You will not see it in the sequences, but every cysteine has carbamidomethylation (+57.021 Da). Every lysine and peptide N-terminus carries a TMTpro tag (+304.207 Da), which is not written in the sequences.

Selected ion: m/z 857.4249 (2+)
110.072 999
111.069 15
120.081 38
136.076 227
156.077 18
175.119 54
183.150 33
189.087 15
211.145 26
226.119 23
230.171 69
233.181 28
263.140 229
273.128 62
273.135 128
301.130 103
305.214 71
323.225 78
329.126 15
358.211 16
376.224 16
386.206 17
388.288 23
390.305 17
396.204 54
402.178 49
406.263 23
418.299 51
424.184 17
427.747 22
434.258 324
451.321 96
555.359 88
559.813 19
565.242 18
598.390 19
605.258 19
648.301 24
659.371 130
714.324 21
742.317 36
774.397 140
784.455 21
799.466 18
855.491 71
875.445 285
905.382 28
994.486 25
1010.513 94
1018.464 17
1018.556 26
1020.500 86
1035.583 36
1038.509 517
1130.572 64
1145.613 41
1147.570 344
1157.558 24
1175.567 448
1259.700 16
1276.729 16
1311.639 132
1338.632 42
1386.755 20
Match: EPQDTYHYLPF, probability 99%
Chemical formula: C75[13C]7H113N15[15N]2O23
Precursor error: -1.1 ppm
Explained intensity: 77%
Backbone bonds with an ion: 8 of 10
Cleavage: one end was not made by the enzyme
Identified fragments: {"110.07": "H immonium", "1038.51": "b6", "1175.57": "b7", "1147.57": "a7", "434.26": "b1", "875.45": "b5", "263.14": "y2", "136.08": "Y immonium", "774.40": "b4", "659.37": "b3", "273.14": "YH-CO internal", "301.13": "YH internal", "1010.51": "a6", "1020.50": "b6-H2O", "305.21": "intact tag", "402.18": "TYH internal", "1338.63": "b8", "120.08": "F immonium", "742.32": "PQDTYH internal", "183.15": "LP-CO internal", "211.15": "LP internal", "1157.56": "b7-H2O", "226.12": "PQ internal", "406.26": "a1", "605.26": "PQDTY internal", "565.24": "TYHY internal", "358.21": "y3-H2O", "376.22": "y3"}

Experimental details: The origin of the sample is Homo sapiens. Proteolysis was carried out with trypsin. Tandem mass spectra were obtained on Q Exactive HF-X. Fragment m/z values are singly charged equivalents where a charge could be assigned, and as recorded otherwise.